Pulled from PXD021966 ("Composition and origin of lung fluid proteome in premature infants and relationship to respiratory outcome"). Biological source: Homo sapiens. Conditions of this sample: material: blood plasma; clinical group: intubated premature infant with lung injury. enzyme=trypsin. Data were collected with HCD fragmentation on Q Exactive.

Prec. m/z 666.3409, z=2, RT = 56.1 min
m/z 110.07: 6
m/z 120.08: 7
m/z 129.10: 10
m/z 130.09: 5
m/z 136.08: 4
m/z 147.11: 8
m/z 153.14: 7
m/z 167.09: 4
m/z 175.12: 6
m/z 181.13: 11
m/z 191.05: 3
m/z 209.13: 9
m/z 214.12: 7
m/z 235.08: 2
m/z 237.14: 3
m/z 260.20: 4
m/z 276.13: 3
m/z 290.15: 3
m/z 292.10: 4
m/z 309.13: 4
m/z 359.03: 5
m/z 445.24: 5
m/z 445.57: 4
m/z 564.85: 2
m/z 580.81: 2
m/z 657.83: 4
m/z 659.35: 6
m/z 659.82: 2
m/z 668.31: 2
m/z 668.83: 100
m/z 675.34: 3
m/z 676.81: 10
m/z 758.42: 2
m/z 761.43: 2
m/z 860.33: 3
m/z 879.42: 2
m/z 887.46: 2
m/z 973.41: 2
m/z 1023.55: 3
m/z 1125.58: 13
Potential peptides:
  [Carbamidomethyl]-NHMQYEIVIK (prob. 80%)
Annotation: {"y1-H2O": 129.10, "y1": 147.11, "immonium H": 110.07, "y1-NH3": 130.09, "immonium Y": 136.08, "y2": 260.20, "p-NH3²⁺": 657.83, "b2-NH3": 292.10, "b2": 309.13, "y8": 1023.55, "b6": 860.33, "y9²⁺": 580.81, "b7": 973.41}